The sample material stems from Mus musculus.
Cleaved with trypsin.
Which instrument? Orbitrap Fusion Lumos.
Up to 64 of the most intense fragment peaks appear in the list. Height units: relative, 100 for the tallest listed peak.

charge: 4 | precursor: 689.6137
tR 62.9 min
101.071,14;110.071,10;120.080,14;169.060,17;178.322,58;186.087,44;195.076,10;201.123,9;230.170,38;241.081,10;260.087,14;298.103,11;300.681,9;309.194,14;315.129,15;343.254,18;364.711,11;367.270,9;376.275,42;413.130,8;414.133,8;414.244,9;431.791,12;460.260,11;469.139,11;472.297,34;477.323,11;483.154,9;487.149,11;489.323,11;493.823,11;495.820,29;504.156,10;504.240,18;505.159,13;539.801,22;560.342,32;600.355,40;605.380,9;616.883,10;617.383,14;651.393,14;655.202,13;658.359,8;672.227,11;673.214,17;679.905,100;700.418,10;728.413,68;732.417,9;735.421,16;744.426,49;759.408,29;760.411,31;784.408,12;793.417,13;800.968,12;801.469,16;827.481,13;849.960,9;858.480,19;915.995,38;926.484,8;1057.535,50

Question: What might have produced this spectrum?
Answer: [+229.1629]-LEQQVDDLEGS[+79.9663]LEQEK[+229.1629]K[+229.1629] (prob. 99%)

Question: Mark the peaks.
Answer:
- y8-H3PO4++, 679.905
- b4, 728.413
- b7, 1057.535
- y9-H3PO4++, 744.426
- y1, 376.275
- b3, 600.355
- y12-H3PO4++, 915.995
- whole tag, 230.170
- b2, 472.297
- y5++, 560.342
- y4++, 495.820
- y11-H3PO4++, 858.480
- b1, 343.254
- y10-H3PO4++ M+1, 801.469
- y6++ M+1, 617.383
- imm(Q), 101.071
- y7-H3PO4++, 651.393
- y9++, 793.417
- b5, 827.481
- y10-H3PO4++, 800.968
- y3++, 431.791
- y9-H2O++, 784.408
- y6++, 616.883
- a4, 700.418
- y10++, 849.960
- y2++, 367.270

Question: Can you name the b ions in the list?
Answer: b1, b2, b3, b4, b5 and b7.

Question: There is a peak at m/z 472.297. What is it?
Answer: For m/z 472.297, the assignment is b2: the first 2 residues (LE), charge 1+.

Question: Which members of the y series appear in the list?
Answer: y1, y2, y3, y4, y5, y6, y9 and y10.